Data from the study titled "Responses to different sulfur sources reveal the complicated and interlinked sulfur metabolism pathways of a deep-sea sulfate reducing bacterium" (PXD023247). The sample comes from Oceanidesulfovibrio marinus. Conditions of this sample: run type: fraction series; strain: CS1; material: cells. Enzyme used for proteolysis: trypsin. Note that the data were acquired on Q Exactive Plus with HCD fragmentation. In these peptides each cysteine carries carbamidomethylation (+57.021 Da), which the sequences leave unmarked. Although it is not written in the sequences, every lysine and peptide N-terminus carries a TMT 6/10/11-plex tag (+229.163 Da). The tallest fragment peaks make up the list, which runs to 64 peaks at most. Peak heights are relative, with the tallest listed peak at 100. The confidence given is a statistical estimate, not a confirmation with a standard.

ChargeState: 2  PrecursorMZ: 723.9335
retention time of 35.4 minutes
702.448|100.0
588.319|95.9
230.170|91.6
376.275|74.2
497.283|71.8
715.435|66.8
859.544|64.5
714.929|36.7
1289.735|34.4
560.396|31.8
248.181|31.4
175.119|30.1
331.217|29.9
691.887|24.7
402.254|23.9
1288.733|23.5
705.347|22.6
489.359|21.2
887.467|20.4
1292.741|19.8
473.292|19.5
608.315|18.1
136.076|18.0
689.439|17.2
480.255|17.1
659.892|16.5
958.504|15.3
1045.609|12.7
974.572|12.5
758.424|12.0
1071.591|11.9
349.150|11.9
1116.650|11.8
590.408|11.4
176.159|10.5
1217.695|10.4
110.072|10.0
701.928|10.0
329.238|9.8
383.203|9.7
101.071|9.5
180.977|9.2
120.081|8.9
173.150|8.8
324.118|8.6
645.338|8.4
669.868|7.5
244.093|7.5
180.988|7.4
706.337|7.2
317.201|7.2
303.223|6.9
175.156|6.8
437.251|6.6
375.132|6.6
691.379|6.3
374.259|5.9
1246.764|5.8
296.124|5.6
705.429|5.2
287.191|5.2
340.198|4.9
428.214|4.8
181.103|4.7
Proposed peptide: TAADGLEALK, 99%
Monoisotopic mass: 1445.8495 Da
Precursor error: +2.0 ppm
Intensity explained: 47%
Peak assignments: 376.275 y1, 489.359 y2, 560.396 y3, 689.439 y4, 859.544 y6, 974.572 y7, 1045.609 y8, 1116.650 y9, 331.217 b1, 402.254 b2, 473.292 b3, 588.319 b4, 645.338 b5, 758.424 b6, 887.467 b7, 958.504 b8, 1071.591 b9, 303.223 a1, 374.259 a2, 714.929 prec-H2O^2, 244.093 internal ADG, 230.170 whole tag